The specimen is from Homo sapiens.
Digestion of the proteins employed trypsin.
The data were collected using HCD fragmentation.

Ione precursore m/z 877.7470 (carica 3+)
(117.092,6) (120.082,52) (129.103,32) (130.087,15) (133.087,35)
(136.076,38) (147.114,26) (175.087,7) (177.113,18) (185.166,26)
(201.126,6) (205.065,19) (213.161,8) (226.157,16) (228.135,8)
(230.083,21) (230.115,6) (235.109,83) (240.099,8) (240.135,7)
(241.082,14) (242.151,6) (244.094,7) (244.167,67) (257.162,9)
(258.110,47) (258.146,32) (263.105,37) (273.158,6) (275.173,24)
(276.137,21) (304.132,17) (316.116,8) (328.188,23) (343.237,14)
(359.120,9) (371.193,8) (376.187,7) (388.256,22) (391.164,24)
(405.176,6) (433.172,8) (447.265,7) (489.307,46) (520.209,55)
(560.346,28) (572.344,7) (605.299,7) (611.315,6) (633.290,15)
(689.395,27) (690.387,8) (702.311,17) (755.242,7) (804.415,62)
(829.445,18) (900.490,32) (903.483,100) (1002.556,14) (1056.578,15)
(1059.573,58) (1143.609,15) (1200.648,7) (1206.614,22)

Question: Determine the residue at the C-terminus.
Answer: That is lysine (K).

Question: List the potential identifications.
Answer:
1. DFQELSLNEDAYM[+15.9949]GVVDEATLQK, probability 0.99

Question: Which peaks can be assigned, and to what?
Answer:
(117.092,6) [n/a] (120.082,52) [imm. F] (129.103,32) [y1-H2O] (130.087,15) [y1-NH3] (133.087,35) [n/a]
(136.076,38) [imm. Y] (147.114,26) [y1] (175.087,7) [n/a] (177.113,18) [n/a] (185.166,26) [n/a]
(201.126,6) [internal LS] (205.065,19) [internal M[+15.9949]G] (213.161,8) [n/a] (226.157,16) [n/a] (228.135,8) [internal LN]
(230.083,21) [n/a] (230.115,6) [internal QE-CO] (235.109,83) [a2] (240.099,8) [internal QE-H2O] (240.135,7) [n/a]
(241.082,14) [n/a] (242.151,6) [internal LQ] (244.094,7) [internal NE] (244.167,67) [n/a] (257.162,9) [y2-H2O]
(258.110,47) [internal QE] (258.146,32) [y2-NH3] (263.105,37) [b2] (273.158,6) [n/a] (275.173,24) [y2]
(276.137,21) [internal FQ] (304.132,17) [internal M[+15.9949]GV] (316.116,8) [internal EDA] (328.188,23) [n/a] (343.237,14) [n/a]
(359.120,9) [internal NED] (371.193,8) [internal QEL] (376.187,7) [n/a] (388.256,22) [y3] (391.164,24) [b3]
(405.176,6) [internal FQE] (433.172,8) [n/a] (447.265,7) [n/a] (489.307,46) [y4] (520.209,55) [b4]
(560.346,28) [y5] (572.344,7) [n/a] (605.299,7) [a5] (611.315,6) [n/a] (633.290,15) [b5]
(689.395,27) [y6] (690.387,8) [n/a] (702.311,17) [b6-H2O] (755.242,7) [n/a] (804.415,62) [y7]
(829.445,18) [n/a] (900.490,32) [n/a] (903.483,100) [y8] (1002.556,14) [y9] (1056.578,15) [n/a]
(1059.573,58) [y10] (1143.609,15) [n/a] (1200.648,7) [n/a] (1206.614,22) [y11]